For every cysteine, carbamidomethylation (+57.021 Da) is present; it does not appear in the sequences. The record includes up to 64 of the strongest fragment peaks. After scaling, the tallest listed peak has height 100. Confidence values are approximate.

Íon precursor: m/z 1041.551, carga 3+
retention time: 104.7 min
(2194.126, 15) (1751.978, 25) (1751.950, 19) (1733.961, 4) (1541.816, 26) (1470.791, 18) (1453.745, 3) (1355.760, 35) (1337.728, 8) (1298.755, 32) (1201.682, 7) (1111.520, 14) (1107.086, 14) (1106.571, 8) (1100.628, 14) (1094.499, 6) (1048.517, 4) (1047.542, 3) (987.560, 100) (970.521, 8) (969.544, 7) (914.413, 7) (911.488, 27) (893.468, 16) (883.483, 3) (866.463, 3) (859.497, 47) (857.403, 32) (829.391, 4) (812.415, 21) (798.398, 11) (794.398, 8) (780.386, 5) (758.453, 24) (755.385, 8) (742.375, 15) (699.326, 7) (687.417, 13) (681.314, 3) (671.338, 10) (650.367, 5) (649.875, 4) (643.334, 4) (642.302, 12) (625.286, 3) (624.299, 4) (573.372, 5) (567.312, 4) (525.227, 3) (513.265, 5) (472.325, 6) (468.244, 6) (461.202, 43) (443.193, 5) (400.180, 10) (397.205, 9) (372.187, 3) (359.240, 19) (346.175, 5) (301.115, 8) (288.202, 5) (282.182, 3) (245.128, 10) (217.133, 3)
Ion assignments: y2 +LR (288.20); y3 +A (359.24); y4 +I (472.33); y5 +T (573.37); y6 +N (687.42); y7 +A (758.45); y8 +T (859.50); y9 +Q (987.56); y10 +I (1100.63); y11 +T (1201.68); y12 +P (1298.76); y12^2 (649.88); y13 +G (1355.76); y14 +D (1470.79); y15 +A (1541.82); y17 +PI (1751.98); y21^2 (1106.57); b4 (301.12); b5 +V (400.18); b6 +I (513.27); b7 +E (642.30); b8 +L (755.39); b9 +G (812.42); b10 +V (911.49); y9-H2O (969.54); y9-NH3 (970.52); y13-H2O (1337.73); y14-NH3 (1453.75); y17-H2O (1733.96); y21-H2O (2194.13); b7-H2O (624.30); b9-H2O (794.40); b10-H2O (893.47); a5 (372.19); a10 (883.48); internal PF-CO (217.13); internal PF (245.13); internal PIA (282.18); internal PFT (346.18); internal DPIA (397.21); internal PFTD (461.20); internal PFTDPI (671.34)
Top hit: GGADVIELGVPFTDPIADGPTIQTANTIALR (prob. 99%)
Formula: C138H224N36O46; Calculated mass: 3121.6295 Da; Explained intensity: 78%; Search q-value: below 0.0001; Protein: Tryptophan synthase (SMACR_08139, A0A8S8ZDN7); Taxon: Sordaria macrospora; Stretches of unproven order: G1-D4, P11-D14, P15-I16, L30-R31

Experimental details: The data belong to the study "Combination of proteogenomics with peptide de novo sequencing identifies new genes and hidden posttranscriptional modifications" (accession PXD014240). Sample origin: Sordaria macrospora. Experimental condition: strain: R19027 (wild type); genotype: wild type; genome: PRJNA391581; material: mycelium; time: 7 days; medium: BMM liquid medium; method: trypsin digestion, pH 8. Digestion: trypsin.